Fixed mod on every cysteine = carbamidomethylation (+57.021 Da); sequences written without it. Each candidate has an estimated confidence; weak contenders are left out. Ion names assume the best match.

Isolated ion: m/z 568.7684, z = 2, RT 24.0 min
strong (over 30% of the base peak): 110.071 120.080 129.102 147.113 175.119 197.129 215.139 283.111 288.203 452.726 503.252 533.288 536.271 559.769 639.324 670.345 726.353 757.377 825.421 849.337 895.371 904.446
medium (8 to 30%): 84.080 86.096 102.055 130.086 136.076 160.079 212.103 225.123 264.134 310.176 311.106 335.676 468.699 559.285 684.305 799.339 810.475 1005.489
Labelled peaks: 175.119 (y1) | 533.288 (y4) | 670.345 (y5) | 335.676 (y5^2) | 757.377 (y6) | 904.446 (y7) | 452.726 (y7^2) | 1005.489 (y8) | 503.252 (y8^2) | 559.769 (prec-H2O^2) | 110.071 (imm H) | 120.080 (imm F)
Putative IDs:
  MTFSHQMVR - near certain, 99%
Mods: none | Chemical formula: C48H77N15O13S2 | Calculated monoisotopic mass: 1135.5267 Da | Precursor mass error: -3.9 ppm | Protein match: Ribosomal RNA large subunit methyltransferase H (rlmH, A0A2M8TPY9) | Species: Prevotella intermedia

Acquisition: Derived from Prevotella intermedia ATCC 25611 = DSM 20706. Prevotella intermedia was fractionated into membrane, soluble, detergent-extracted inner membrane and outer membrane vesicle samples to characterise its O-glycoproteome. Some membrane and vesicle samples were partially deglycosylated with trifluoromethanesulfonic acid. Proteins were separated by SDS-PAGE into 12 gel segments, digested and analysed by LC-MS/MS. The sample: strain: ATCC 25611. Cleaved with trypsin. The measurements were made on Orbitrap Fusion Lumos.